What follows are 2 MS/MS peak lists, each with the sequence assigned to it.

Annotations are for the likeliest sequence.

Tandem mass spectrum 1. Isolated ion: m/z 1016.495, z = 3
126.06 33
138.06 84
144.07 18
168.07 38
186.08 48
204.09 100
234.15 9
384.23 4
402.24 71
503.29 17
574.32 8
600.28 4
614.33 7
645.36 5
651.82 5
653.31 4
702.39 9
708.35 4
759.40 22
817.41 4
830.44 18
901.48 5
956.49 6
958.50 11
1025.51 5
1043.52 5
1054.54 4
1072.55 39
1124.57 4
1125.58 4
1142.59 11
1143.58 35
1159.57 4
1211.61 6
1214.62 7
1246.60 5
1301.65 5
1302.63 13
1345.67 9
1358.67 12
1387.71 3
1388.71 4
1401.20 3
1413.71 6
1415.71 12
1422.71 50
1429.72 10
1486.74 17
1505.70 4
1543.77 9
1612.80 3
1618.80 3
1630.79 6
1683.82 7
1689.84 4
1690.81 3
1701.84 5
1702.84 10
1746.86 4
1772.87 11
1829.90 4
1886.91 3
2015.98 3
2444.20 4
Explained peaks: 234.15 y2 +SK | 402.24 y4 +PA | 503.29 y5 +T | 574.32 y6 +A | 645.36 y7 +A | 702.39 y8 +G | 759.40 y9 +G | 830.44 y10 +A | 901.48 y11 +A | 958.50 y12 +G | 1072.55 y14 +GG | 1143.58 y15 +A | 1214.62 y16 +A | 1301.65 y17 +S | 1358.67 y18 +G | 1429.72 y19 +A | 1702.84 y21 +C[Carbamidomethyl]I | 614.33 b6 | 956.49 b10 | 1043.52 b11 +S | 1142.59 b12 +V | 1302.63 b13 +C[Carbamidomethyl] | 651.82 b13^2 | 1415.71 b14 +I | 708.35 b14^2 | 1486.74 b15 +A | 1543.77 b16 +G | 1630.79 b17 +S | 1701.84 b18 +A | 1772.87 b19 +A | 1829.90 b20 +G | 1886.91 b21 +G | 384.23 y4-H2O | 1054.54 y14-H2O | 1125.58 y15-H2O | 1025.51 b11-H2O | 1124.57 b12-H2O | 1612.80 b17-H2O | 1683.82 b18-H2O | 1387.71 a14 | 138.06 ox HexNAc fragment | 144.07 ox HexNAc fragment | 168.07 ox HexNAc-2H2O | 186.08 ox HexNAc-H2O | 204.09 ox HexNAc | 1422.71 Y0^2 | 1388.71 a14 iso1
Call: RAPTSTPSSASVC[Carbamidomethyl]IAGSAAGGGAAGGAATPASK, carrying O-linked sugar of composition HexNAc1 (+203.079 Da) at an undetermined site, probability 0.90

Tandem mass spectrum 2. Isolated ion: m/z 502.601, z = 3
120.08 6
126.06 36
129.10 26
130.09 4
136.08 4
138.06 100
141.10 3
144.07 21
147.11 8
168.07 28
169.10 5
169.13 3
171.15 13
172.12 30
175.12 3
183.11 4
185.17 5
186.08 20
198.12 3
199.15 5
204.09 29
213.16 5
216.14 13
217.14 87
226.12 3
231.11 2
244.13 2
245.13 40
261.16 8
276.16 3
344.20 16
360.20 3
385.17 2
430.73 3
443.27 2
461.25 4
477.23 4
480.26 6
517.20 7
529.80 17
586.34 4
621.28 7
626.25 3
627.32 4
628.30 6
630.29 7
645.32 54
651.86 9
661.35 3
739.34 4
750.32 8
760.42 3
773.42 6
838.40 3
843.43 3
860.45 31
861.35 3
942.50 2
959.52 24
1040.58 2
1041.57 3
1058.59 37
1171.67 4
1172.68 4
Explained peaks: 147.11 y1 +K | 261.16 y2 +N | 477.23 y4 +SE | 645.32 y6 +PA | 773.42 y7 +K | 860.45 y8 +S | 430.73 y8^2 | 959.52 y9 +V | 480.26 y9^2 | 1058.59 y10 +V | 529.80 y10^2 | 1171.67 y11 +I | 586.34 y11^2 | 245.13 b2 +MI | 344.20 b3 +V | 443.27 b4 +V | 129.10 y1-H2O | 130.09 y1-NH3 | 244.13 y2-NH3 | 627.32 y6-H2O | 628.30 y6-NH3 | 843.43 y8-NH3 | 942.50 y9-NH3 | 1040.58 y10-H2O | 217.14 a2 | 138.06 ox HexNAc fragment | 144.07 ox HexNAc fragment | 168.07 ox HexNAc-2H2O | 186.08 ox HexNAc-H2O | 204.09 ox HexNAc | 651.86 Y0^2 | 141.10 int. PA-CO | 169.10 int. PA | 171.15 int. VV-CO | 185.17 int. IV-CO | 198.12 int. SK-H2O | 199.15 int. VV | 213.16 int. IV | 216.14 int. SK | 385.17 int. PASE | 1041.57 y10-H2O iso1 | 1172.68 y11 iso1
Call: MIVVSKPASENK plus O-linked sugar of composition HexNAc1 (+203.079 Da), site not determined, probability 0.90

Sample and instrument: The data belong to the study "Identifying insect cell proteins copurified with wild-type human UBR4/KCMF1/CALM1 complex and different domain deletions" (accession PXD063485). Source organism: Trichoplusia ni. Sample details: strain: High Five cells; material: purified recombinant human UBR4/KCMF1/CALM1 complex with copurified insect proteins; extract: HisTrap affinity and size-exclusion purification. enzyme=trypsin. Mass spectrometer Orbitrap Exploris 480, fragmentation HCD.